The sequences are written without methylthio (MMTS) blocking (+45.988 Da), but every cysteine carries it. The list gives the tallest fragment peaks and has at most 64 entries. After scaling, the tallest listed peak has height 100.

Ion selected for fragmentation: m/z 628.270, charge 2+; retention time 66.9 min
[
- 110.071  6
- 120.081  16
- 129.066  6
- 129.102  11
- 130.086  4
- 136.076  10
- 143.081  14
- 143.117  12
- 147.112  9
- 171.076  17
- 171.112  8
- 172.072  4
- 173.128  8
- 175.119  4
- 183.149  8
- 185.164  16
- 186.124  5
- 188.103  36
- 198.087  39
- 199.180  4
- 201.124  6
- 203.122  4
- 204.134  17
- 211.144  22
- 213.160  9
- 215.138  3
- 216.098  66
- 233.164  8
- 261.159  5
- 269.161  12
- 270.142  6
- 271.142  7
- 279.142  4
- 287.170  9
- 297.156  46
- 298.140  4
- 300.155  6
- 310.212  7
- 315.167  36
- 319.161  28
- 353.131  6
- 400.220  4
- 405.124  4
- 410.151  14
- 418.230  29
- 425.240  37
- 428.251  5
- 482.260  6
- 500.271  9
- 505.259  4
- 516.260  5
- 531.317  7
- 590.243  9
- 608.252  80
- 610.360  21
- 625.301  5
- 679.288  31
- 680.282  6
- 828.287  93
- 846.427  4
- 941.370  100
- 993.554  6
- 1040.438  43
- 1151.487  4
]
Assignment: NTVICAPTGCGK
Conf.: secure
Modifications: only the fixed ones
Molecular formula: C49H86N14O16S4
Monoisotopic mass: 1254.5229 Da
Matched intensity: 66%
Backbone bonds with an ion: 9 of 11
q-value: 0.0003
Neutral mass: 1254.525 Da
Order not fixed by the main ion series: N1-T2, P7-T8
Assigned peaks:
m/z 129.102: y1-H2O
m/z 130.086: y1-NH3
m/z 147.112: y1
m/z 173.128: internal-TV-CO
m/z 185.164: internal-VI-CO
m/z 186.124: y2-H2O
m/z 188.103: a2
m/z 198.087: b2-H2O
m/z 201.124: internal-TV
m/z 204.134: y2
m/z 213.160: internal-VI
m/z 216.098: b2
m/z 270.142: internal-APT
m/z 287.170: a3
m/z 297.156: b3-H2O
m/z 298.140: b3-NH3
m/z 315.167: b3
m/z 353.131: y3
m/z 405.124: internal-PTGC
m/z 410.151: y4
m/z 428.251: b4
m/z 590.243: y6-H2O
m/z 608.252: y6
m/z 679.288: y7
m/z 828.287: y8
m/z 941.370: y9
m/z 1040.438: y10

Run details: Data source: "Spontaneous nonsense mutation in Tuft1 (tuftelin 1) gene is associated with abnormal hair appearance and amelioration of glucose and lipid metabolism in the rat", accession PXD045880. The specimen is from Rattus norvegicus. Sample conditions: strain: BXH6 recombinant inbred; material: liver; genotype: wild type. The digestion used trypsin. Fragmentation was carried out by HCD, with Orbitrap Exploris 480 as the instrument.